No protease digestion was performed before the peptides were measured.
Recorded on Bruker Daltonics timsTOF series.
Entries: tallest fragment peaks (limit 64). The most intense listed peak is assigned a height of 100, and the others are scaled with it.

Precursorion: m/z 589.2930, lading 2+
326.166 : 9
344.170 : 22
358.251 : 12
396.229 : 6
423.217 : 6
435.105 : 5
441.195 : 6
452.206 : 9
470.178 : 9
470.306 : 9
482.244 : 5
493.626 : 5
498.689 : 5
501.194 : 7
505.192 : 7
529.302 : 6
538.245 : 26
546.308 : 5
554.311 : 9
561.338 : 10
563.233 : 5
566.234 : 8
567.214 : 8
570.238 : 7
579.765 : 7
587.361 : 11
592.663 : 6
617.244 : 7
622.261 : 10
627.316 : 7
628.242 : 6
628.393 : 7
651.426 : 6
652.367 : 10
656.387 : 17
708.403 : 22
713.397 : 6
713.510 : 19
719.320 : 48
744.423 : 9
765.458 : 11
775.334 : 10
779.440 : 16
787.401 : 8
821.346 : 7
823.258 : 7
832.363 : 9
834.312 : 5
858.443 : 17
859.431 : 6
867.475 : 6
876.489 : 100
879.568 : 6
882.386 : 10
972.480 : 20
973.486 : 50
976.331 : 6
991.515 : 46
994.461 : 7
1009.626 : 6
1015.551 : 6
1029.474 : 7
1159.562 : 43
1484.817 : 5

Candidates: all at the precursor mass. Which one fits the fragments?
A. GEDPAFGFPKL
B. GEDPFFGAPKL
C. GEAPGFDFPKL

Answer: A

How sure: 99%
Peak annotations: y(5) (561.338) | y(6) (708.403) | y(7) (779.440) | y(8) (876.489) | y(9) (991.515) | b(5) (470.178) | b(6) (617.244) | b(8) (821.346) | y(9)-H2O (973.486) | b(10)-NH3 (1029.474)